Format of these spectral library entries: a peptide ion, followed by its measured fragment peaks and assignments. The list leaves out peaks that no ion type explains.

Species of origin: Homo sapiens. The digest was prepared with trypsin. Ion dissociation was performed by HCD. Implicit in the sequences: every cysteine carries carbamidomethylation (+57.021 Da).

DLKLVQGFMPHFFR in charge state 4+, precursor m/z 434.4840
[703.363,100] y5
[201.122,54] a2
[352.185,49] y5(2+)
[469.253,44] y3
[120.080,40] imm F
[303.659,39] y4(2+)
[470.295,37] b4
[606.311,28] y4
[235.118,28] internal PH
[177.101,21] internal GF-CO
[452.284,18] b4-H2O
[175.118,16] y1
[834.402,14] y6
[575.268,13] y9-NH3(2+)
[569.362,12] b5
[205.096,11] internal GF
[322.188,11] y2
[357.211,10] b3
[207.123,9] internal PH-CO
[339.201,8] b3-H2O
[1038.493,7] y8
[333.154,7] internal QGF
[229.117,6] b2
[1149.523,6] y9-NH3
[686.337,6] y5-NH3
[417.705,6] y6(2+)
[285.133,6] internal HF
[242.185,5] internal LK
[519.750,5] y8(2+)
[341.253,5] internal KLV
[981.470,4] y7
[452.228,4] y3-NH3
[382.186,4] internal PHF
[589.284,4] y4-NH3
[228.133,4] internal VQ
Chance of being right: 99%

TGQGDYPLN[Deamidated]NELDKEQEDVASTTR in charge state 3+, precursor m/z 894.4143
[1030.493,100] y18(2+)
[1198.547,40] y21(2+) isotope
[925.424,40] y16(2+)
[1112.021,25] y19(2+)
[1198.053,23] y21(2+)
[101.071,22] imm Q
[867.912,17] y15(2+)
[136.076,16] imm Y
[459.182,15] b5
[1021.981,14] y18-NH3(2+)
[287.135,13] b3
[622.248,13] b6
[441.173,12] b5-H2O
[888.406,11] precursor-H2O(3+)
[604.233,10] b6-H2O
[634.347,9] y6
[159.077,9] b2
[749.374,8] y7
[1169.526,8] y20(2+)
[878.427,8] y8
[1021.473,7] y18-H2O(2+)
[175.119,7] y1
[1006.475,7] y9
[841.717,7] y22(3+)
[632.308,7] y11(2+)
[981.960,7] y17(2+)
[186.087,6] internal GQ
[535.282,6] y5
[832.387,6] b8
[605.224,6] b6-NH3
[1043.422,3] b10-H2O
[1303.575,3] b12
[1135.518,3] y10
[464.244,3] y4
[810.889,3] y14(2+)
[131.081,3] a2
[594.252,3] a6
[244.092,3] internal NE
[102.055,3] imm E
[689.829,3] y12(2+)
[860.721,3] y23(3+)
[814.365,2] b8-H2O
Chance of being right: 90%
Runners-up: TGQGDYPLNN[Deamidated]ELDKEQEDVASTTR, 10%